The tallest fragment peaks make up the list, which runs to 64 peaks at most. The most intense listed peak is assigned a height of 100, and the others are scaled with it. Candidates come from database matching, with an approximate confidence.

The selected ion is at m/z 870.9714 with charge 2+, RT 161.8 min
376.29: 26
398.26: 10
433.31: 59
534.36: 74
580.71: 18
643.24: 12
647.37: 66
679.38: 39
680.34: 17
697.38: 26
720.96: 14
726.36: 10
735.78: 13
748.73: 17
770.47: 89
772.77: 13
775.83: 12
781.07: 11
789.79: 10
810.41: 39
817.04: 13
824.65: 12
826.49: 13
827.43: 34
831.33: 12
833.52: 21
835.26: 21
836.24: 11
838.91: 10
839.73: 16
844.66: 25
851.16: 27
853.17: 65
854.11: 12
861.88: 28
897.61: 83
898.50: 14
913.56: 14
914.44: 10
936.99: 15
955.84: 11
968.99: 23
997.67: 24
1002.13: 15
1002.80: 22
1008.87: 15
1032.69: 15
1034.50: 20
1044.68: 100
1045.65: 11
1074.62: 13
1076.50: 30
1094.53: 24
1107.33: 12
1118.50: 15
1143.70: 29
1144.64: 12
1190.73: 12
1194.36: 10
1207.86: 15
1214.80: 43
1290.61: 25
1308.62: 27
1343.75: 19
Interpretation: NSPVEAVFSYLTGK[TMT6plex] - 99%
PTMs: a TMT 6/10/11-plex tag on K14
Molecular formula: C77[13C]4H126N17[15N]O24
Calculated monoisotopic mass: 1739.9297 Da
Error: -0.8 ppm
Bonds covered: 11 of 13
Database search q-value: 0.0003
From protein: Nuclear pore complex protein Nup98-Nup96 (NUP98, P52948)
Organism: Homo sapiens
Residues the ladder does not order: N1-S2, P3-V4
Assignments:
376.29: y1
433.31: y2
534.36: y3
647.37: y4
810.41: y5
897.61: y6
1044.68: y7
1143.70: y8
1214.80: y9
1343.75: y10
770.47: y12++
398.26: b4
697.38: b7
1094.53: b10
1308.62: b12
679.38: b7-H2O
826.49: b8-H2O
827.43: b8-NH3
1076.50: b10-H2O
1290.61: b12-H2O
861.88: p-H2O++
898.50: y6 13C
1045.65: y7 13C
1144.64: y8 13C

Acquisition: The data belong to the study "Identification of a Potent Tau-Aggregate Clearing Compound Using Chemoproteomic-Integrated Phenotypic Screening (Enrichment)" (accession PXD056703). organism=Homo sapiens. Chemoproteomic target identification for a tau-aggregate clearing compound: SH-SY5Y cells were treated with photoaffinity/alkyne probe compounds with or without excess competitor compound, and probe-labelled proteins were enriched and quantified by TMT multiplexing. The study aims to find the protein targets (e.g. ER thioredoxin-domain proteins) that mediate tau aggregate clearance. Peptides were generated by digestion with trypsin. Instrument: Orbitrap Fusion Lumos (fragmentation by CID). The fragment scans are low resolution (about ±0.5 m/z).